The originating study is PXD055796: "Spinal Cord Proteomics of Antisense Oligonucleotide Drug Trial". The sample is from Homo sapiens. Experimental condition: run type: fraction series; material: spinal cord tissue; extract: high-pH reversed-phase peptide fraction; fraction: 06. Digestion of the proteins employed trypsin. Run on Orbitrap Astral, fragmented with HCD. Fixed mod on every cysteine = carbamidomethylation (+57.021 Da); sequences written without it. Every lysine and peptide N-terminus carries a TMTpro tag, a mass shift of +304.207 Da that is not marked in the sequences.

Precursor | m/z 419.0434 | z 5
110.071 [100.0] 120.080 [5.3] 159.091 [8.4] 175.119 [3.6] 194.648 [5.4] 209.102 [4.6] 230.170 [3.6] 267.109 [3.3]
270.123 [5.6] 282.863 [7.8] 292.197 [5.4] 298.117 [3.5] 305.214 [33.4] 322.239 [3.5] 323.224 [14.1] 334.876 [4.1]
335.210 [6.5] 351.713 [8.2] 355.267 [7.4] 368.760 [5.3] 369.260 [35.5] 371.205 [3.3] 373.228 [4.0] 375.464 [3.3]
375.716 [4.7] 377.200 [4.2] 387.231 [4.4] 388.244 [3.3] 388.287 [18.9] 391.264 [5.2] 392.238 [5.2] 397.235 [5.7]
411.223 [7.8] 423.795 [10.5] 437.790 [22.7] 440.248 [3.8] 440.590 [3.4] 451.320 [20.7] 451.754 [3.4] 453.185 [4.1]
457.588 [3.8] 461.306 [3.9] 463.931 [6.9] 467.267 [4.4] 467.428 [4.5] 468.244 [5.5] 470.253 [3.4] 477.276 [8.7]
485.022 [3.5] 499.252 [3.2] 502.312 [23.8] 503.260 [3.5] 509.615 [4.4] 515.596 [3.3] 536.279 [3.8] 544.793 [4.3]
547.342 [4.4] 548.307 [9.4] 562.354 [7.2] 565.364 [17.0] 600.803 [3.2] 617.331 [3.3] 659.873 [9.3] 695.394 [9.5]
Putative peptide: KHEWEAHNK, 99%
PTMs: only the fixed ones; Formula: C76[13C]21H150N20[15N]6O24; Calculated mass: 2090.1843 Da; Error: -1.8 ppm; Share of listed intensity explained: 62%; Bond coverage: 8 of 8; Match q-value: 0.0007; Protein's organism: Homo sapiens; Precursor neutral mass: 2090.181 Da; Order not shown by the fragments: none
Assignments: 110.071: imm H | 159.091: imm W | 209.102: AH internal | 267.109: HE internal | 292.197: b2+++ | 305.214: tag ion | 335.210: b3+++ | 351.713: y3++ | 369.260: b1++ | 387.231: y4++ | 397.235: b4+++ | 437.790: b2++ | 440.248: b5+++ | 451.320: y1 | 451.754: y5++ | 453.185: HEW internal | 463.931: b6+++ | 502.312: b3++ | 509.615: b7+++ | 536.279: y6-NH3++ | 544.793: y6++ | 565.364: y2 | 600.803: y7-NH3++ | 659.873: b5++ | 695.394: b6++